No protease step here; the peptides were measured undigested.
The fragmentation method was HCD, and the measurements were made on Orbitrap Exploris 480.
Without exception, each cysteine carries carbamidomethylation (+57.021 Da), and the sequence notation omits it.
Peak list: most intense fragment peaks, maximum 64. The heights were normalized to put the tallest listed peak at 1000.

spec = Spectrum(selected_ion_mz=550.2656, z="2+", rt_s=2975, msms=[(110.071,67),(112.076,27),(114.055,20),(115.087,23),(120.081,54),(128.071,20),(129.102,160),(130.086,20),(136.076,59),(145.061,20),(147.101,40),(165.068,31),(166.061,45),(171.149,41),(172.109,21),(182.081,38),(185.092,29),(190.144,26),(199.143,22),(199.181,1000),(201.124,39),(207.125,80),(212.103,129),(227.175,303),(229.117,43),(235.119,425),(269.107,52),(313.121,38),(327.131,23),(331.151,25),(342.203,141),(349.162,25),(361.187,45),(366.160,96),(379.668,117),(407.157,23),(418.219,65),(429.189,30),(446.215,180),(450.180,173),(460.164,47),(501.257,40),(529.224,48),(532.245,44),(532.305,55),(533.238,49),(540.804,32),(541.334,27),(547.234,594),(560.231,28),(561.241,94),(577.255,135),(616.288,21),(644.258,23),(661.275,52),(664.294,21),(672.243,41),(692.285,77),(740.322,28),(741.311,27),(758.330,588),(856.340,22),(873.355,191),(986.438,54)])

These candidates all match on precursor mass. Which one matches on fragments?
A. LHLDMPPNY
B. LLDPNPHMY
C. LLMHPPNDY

The answer is B, LLDPNPHMY.

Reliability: 99%
Marked peaks: 182.081 [y1+]; 313.121 [y2+]; 450.180 [y3+]; 547.234 [y4+]; 661.275 [y5+]; 758.330 [y6+]; 379.668 [y6++]; 873.355 [y7+]; 986.438 [y8+]; 227.175 [b2+]; 342.203 [b3+]; 529.224 [y4-H2O+]; 199.181 [a2+]; 201.124 [int. LD-CO]; 207.125 [int. PH-CO]; 212.103 [int. PN]; 229.117 [int. LD]; 235.119 [int. PH]; 269.107 [int. HM]; 327.131 [int. DPN]; 349.162 [int. NPH]; 366.160 [int. PHM]; 446.215 [int. PNPH]; 577.255 [int. PNPHM]; 110.071 [imm. H]; 136.076 [imm. Y]